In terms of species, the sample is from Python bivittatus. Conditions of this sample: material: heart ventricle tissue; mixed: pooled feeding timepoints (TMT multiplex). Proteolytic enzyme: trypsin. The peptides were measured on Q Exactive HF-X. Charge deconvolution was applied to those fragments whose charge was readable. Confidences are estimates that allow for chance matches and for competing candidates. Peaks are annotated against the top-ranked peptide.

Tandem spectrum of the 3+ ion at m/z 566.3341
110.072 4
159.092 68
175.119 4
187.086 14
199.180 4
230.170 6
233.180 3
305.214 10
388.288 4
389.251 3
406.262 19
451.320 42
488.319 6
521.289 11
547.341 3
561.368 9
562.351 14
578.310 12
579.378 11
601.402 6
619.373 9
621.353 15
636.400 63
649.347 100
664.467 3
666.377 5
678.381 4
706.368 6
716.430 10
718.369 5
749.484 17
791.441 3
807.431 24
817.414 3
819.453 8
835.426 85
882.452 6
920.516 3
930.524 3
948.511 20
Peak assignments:
  649.347 b4
  835.426 b5
  159.092 W immonium
  636.400 y3
  451.320 y1
  807.431 a5
  948.511 b6
  406.262 b1
  749.484 y4
  621.353 a4
  562.351 y2-NH3
  578.310 b3
  579.378 y2
  521.289 b2
  305.214 whole tag
  561.368 y2-H2O
  619.373 y3-NH3
  817.414 b5-H2O
  920.516 a6
Candidates:
1) [TMTpro]-TDGAWLLGQK[TMTpro] (99%)
PTMs: a TMTpro tag on the N-terminus and a TMTpro tag on K10 | Formula: C65[13C]14H127N15[15N]4O21 | Theoretical neutral mass: 1695.9805 Da | Precursor mass error: -0.0 ppm | Intensity explained: 83% | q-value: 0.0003 | From protein: Plasminogen (PLG, A0A9F5J4Y1) | Measured neutral mass: 1695.980 Da | Stretches of unproven order: none